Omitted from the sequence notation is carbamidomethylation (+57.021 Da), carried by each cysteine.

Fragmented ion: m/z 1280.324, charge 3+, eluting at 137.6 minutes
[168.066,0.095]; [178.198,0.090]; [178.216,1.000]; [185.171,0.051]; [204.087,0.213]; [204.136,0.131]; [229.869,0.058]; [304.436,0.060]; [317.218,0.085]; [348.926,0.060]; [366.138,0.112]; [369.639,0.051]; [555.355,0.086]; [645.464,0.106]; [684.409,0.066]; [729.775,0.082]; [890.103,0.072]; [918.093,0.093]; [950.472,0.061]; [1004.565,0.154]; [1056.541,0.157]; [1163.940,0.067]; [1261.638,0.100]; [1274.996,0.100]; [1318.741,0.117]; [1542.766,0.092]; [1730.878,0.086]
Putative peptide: EALKLEEGKHYLMWGLSSDFWGEKPNLSYIIGK
Match probability: 60%
Neutral mass: 3837.950 Da
Assigned peaks: [(1004.565, "y9"), (204.136, "y2"), (1318.741, "y12"), (555.355, "b5"), (317.218, "y3")]

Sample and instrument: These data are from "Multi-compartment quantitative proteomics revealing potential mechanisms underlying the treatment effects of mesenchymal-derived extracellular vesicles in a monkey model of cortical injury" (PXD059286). Species sampled: Macaca mulatta. Sample details: material: depleted plasma; health: cortical injury of primary motor cortex; time: 14 days after injury (before second infusion). The proteins underwent trypsin digestion. Spectra were acquired by HCD fragmentation; the instrument was Orbitrap Fusion Lumos.